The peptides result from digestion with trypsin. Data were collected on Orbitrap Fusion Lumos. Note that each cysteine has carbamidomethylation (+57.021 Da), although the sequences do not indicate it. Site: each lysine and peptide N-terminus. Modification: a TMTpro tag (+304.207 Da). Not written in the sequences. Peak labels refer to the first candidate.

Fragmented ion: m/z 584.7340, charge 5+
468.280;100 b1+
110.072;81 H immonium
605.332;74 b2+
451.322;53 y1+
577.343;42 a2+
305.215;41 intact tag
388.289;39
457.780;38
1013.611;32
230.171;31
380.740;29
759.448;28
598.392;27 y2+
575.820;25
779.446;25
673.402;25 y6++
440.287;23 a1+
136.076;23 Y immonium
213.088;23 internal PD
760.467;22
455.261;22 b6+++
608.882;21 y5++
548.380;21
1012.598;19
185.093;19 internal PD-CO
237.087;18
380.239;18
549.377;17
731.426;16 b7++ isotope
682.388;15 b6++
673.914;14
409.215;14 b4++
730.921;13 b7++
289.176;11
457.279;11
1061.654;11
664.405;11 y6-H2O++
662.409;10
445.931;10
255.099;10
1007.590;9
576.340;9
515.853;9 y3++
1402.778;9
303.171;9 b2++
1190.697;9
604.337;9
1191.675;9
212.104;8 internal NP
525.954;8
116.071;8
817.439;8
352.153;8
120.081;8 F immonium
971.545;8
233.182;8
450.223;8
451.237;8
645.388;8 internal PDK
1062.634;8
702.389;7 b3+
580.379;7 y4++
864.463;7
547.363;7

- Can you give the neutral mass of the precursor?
  Multiplying (m/z − 1.00728) by 5 gives a neutral mass of 2918.634 Da.

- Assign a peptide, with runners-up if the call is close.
  YHPDKNPNEGEKFK (90%)

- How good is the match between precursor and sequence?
  Calculated m/z 584.7352 implies an error of -2.1 ppm.